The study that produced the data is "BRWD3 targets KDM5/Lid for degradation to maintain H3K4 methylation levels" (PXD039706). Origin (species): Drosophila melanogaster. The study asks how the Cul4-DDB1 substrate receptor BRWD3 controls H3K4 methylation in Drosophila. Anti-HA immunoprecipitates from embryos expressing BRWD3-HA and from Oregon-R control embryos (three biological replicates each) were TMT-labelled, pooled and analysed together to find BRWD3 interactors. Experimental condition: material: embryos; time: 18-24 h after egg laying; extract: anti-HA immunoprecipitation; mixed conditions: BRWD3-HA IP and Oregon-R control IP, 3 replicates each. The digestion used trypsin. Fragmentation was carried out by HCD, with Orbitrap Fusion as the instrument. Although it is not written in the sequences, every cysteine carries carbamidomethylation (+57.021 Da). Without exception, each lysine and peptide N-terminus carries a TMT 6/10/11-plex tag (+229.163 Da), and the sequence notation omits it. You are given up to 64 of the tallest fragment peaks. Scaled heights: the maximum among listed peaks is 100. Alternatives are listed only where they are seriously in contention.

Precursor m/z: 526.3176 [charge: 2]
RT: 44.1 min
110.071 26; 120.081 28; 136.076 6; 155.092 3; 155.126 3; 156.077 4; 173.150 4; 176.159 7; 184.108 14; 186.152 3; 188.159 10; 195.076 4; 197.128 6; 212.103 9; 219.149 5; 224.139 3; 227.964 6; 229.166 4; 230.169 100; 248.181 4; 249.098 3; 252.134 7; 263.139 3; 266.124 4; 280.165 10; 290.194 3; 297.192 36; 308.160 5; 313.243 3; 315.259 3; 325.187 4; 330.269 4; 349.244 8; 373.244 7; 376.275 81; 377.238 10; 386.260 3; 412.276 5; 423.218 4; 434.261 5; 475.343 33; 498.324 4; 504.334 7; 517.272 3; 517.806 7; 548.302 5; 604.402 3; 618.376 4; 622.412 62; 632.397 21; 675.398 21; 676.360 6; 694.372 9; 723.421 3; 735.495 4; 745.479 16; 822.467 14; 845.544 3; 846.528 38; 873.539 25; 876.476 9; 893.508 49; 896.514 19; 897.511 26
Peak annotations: 120.081 immonium F | 230.169 whole tag | 349.244 a1 | 376.275 y1 | 377.238 b1 | 434.261 b2 | 504.334 y3 | 517.806 precursor-NH3^2+ | 548.302 b4 | 618.376 y5 | 675.398 y6 | 676.360 b6
Proposed sequence: FGGGAGK
Assignment confidence: 90%
Mods: only the fixed ones
Error: -2.0 ppm
Intensity explained: 33%
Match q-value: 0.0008
Precursor neutral mass: 1050.621 Da